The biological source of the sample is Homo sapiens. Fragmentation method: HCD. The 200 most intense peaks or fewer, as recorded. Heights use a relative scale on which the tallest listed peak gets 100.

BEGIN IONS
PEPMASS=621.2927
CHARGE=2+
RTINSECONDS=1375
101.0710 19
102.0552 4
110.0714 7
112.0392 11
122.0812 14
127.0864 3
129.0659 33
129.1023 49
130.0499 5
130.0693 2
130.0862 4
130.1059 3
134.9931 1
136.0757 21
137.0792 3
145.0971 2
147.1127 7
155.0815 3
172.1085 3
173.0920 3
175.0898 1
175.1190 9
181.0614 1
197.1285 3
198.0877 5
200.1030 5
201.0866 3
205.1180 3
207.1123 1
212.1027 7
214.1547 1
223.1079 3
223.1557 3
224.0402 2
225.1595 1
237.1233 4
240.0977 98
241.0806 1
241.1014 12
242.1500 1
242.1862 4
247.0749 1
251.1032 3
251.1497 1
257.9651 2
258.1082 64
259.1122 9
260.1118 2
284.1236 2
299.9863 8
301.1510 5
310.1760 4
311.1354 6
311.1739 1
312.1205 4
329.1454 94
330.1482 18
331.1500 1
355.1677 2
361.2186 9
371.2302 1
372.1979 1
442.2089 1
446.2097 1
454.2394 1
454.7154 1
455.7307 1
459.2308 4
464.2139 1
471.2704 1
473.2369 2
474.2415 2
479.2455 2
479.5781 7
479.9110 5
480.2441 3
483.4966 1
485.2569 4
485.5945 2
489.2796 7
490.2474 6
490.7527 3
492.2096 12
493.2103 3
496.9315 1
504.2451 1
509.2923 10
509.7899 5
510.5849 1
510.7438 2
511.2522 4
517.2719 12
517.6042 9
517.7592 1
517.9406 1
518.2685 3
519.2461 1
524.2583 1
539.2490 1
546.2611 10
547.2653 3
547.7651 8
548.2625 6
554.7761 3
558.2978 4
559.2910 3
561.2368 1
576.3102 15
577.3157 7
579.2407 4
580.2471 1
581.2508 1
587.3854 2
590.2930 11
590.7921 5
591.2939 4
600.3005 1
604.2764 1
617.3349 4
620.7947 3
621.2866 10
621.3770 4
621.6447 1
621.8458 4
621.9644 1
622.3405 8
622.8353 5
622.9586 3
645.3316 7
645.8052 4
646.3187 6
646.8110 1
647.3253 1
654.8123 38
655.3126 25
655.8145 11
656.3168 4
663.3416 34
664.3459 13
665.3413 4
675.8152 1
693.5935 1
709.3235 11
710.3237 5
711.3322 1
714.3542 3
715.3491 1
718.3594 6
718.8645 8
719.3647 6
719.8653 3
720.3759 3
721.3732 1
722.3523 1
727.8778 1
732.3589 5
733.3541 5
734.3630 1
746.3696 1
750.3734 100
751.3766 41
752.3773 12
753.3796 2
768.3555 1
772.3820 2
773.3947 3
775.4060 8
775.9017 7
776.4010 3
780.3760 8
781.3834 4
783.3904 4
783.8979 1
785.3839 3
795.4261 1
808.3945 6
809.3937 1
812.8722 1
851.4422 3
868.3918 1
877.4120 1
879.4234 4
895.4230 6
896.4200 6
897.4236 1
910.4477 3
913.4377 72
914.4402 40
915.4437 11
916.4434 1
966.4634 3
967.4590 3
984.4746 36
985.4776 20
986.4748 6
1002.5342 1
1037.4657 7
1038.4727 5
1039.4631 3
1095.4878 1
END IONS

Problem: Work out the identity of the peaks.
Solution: y2 +VS 205.1180, y3 +R 361.2186, y4 +Q 489.2796, y5 +S 576.3102, y6 +S 663.3416, y7 +S 750.3734, y8 +Y 913.4377, y9 +A 984.4746, b1 +(ac)-S 130.0499, b2 +Q 258.1082, b3 +A 329.1454, b4 +Y 492.2096, b5 +S 579.2407, b9 1037.4657, y4-18 471.2704, y5-18 558.2978, y6-18 645.3316, y6-17 646.3187, y7-18 732.3589, y8-18 895.4230, y9-18 966.4634, y10-18^2 547.7651, b2-18 240.0977, b2-17 241.0806, b3-18 311.1354, b3-17 312.1205, a1 102.0552, a3 301.1510, a4 464.2139, QA-28 internal 172.1085, QA internal 200.1030, YS-28 internal 223.1079, YS internal 251.1032, SQR internal 372.1979, SSQR internal 459.2308, Q immonium 101.0710, Y immonium 136.0757, Y immonium+i 137.0792, b2-18+i 241.1014, b2+i 259.1122, b3+i 330.1482, b3+2i 331.1500, b4+i 493.2103, y10-18^2+i 548.2625, y5+i 577.3157, b5+i 580.2471, y6-17+i 647.3253, y6+i 664.3459, y7+i 751.3766, y7+2i 752.3773, y7+3i 753.3796, y8-18+i 896.4200, y8-18+2i 897.4236, y8+i 914.4402, y8+2i 915.4437, y8+3i 916.4434, y9-18+i 967.4590, y9+i 985.4776, y9+2i 986.4748, b9+i 1038.4727

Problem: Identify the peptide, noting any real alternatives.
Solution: (ac)-SQAYSSSQRVS
Confidence in the match: confident

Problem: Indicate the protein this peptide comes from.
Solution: Desmin (DES, P17661), residues 2 to 12.

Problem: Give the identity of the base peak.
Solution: Ion y7 is the peak at m/z 750.3734: the last 7 residues (SSSQRVS), charge 1+.